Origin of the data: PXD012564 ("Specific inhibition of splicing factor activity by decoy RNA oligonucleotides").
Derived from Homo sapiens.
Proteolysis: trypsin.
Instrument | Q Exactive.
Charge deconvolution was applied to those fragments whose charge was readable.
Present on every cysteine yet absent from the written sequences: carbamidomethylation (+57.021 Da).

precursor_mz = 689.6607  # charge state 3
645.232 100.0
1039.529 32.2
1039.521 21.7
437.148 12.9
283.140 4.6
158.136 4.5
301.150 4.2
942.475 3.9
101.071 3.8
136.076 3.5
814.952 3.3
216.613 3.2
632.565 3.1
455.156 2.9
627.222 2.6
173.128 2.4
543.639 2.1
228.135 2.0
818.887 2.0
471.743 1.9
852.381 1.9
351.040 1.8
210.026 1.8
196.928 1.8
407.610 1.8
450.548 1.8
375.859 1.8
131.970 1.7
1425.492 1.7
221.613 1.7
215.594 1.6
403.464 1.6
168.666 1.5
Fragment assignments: 942.475 y7, 471.743 y7++, 1039.529 y8 +P, 301.150 b3 +ATQ, 283.140 b3-H2O, 101.071 immonium Q, 136.076 immonium Y
Top hit: ATQMPEGGQGAPPMYQLYK, 0.60
Neutral mass: 2065.960 Da